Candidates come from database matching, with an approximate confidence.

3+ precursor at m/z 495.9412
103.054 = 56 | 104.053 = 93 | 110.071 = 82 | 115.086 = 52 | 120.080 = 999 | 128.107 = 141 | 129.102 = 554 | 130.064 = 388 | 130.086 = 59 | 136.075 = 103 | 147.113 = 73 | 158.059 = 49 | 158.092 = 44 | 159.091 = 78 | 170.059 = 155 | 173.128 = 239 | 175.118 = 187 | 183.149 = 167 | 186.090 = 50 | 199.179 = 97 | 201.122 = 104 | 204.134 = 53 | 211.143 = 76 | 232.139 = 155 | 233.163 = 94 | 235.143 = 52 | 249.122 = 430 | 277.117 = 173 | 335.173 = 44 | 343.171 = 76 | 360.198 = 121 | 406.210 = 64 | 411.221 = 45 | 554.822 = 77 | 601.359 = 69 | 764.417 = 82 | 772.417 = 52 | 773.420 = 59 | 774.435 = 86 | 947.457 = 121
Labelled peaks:
y1 147.113
y2 204.134
y3 335.173
y4 406.210
y9 947.457
b2 201.122
y1-H2O 129.102
y1-NH3 130.086
a2 173.128
immonium M 104.053
Sequence: VTPLKPLEAMAMGK
Match probability: 0.90
Mods: none
Formula: C66H116N16O18S2
Precursor error: -5.2 ppm
Intensity explained: 25%
Source protein: Glycosyl transferase, group 1 (NITMOv2_3379, A0A0K2GFP0)
Taxon: Nitrospira moscoviensis

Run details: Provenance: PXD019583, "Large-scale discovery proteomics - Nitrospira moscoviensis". Source organism: Nitrospira moscoviensis. Sample details: run type: fraction series; strain: M-1; genome: NZ_CP011801.1; material: cells; medium: NOB mineral salts medium with nitrite; setting: membrane bioreactor, steady state; extract: soluble protein fraction, high pH reversed-phase fractionated; fraction: high pH fraction 6. Proteolysis was carried out with trypsin. Instrument for these spectra: Q Exactive.